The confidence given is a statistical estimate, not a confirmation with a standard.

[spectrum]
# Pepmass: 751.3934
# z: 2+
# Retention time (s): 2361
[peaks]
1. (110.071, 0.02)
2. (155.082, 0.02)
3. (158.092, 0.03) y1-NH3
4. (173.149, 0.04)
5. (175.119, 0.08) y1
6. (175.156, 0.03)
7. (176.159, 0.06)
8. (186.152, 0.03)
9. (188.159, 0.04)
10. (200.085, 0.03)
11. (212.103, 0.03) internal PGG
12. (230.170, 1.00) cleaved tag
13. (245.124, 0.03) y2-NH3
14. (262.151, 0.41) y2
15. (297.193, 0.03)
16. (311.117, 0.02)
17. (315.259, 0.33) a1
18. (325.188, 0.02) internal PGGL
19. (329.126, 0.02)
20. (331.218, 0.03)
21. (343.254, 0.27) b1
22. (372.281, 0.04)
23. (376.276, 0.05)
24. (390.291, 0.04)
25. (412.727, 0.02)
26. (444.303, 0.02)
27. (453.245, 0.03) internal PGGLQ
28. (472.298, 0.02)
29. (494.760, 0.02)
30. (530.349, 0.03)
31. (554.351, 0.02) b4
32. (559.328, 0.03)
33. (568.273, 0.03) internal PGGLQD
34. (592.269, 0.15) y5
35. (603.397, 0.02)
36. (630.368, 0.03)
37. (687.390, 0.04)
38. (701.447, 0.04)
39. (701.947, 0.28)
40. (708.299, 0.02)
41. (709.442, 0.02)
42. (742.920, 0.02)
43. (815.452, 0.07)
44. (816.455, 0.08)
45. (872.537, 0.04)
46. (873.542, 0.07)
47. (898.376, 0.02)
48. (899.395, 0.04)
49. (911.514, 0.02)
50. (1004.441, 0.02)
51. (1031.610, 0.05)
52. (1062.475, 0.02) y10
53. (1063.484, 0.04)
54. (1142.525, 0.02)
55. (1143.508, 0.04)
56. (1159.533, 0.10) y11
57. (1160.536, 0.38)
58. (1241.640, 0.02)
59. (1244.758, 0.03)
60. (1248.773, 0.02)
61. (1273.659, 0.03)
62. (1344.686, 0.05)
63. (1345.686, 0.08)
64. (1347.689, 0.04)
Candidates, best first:
1. (+229.16)-IPGGLQDSQDSR 99%
Calculated monoisotopic mass: 1500.7735 Da | Bond coverage: 6 of 11 | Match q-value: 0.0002 | From protein: YLP motif-containing protein 1 (Ylpm1, D3YWX2) | Residues: 1089-1100 | Protein's organism: Mus musculus | Neutral mass: 1500.772 Da | Stretches of unproven order: L5-D7, S8-D10

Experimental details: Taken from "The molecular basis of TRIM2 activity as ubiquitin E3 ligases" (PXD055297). Species in the dataset: Homo sapiens and Mus musculus. Sample details: method: TMT isobaric labelling, high pH reversed-phase fractionation, nanoLC-MS/MS DDA; fraction: fraction 10. The digesting enzyme was trypsin. Which fragmentation method? HCD.